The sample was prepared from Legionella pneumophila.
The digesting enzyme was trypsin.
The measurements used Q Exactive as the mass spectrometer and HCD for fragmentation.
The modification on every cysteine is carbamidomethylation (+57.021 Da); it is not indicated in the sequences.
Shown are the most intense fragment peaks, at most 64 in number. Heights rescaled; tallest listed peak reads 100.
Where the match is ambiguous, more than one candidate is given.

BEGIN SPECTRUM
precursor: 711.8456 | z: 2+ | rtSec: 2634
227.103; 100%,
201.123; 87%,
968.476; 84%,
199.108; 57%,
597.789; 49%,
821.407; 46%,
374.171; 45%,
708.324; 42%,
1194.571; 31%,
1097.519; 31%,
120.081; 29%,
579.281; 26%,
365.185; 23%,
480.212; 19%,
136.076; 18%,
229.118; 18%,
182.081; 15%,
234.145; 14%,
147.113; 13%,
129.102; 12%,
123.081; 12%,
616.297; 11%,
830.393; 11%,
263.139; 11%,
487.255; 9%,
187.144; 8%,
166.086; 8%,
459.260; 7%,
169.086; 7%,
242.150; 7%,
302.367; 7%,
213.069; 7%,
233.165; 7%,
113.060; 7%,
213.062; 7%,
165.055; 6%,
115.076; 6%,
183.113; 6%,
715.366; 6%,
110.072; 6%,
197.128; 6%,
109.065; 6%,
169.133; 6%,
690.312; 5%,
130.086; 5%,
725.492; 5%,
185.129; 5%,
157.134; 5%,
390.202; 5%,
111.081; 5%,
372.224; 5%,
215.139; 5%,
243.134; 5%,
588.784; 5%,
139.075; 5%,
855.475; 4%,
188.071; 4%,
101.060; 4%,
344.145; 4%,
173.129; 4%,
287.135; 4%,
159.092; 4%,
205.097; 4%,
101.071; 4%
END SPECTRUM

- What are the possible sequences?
  DLPEFIEVDMSK
Chance of being right: 99%

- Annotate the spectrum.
  y1 +K 147.113, y2 +S 234.145, y3 +M 365.185, y4 +D 480.212, y5 +V 579.281, y6 +E 708.324, y7 +I 821.407, y8 +F 968.476, y9 +E 1097.519, y10 +P 1194.571, y10(2+) 597.789, b2 +DL 229.118, b6 715.366, y1-H2O 129.102, y1-NH3 130.086, y6-H2O 690.312, y10-H2O(2+) 588.784, a2 201.123, int PE-CO 199.108, int IE-CO 215.139, int PE 227.103, int IE 243.134, int EVD 344.145, int PEF 374.171, int EFI 390.202, int LPEF 487.255, int PEFIE 616.297, imm. F 120.081

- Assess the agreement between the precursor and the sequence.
  The error is +1.3 ppm relative to the theoretical m/z of 711.8447.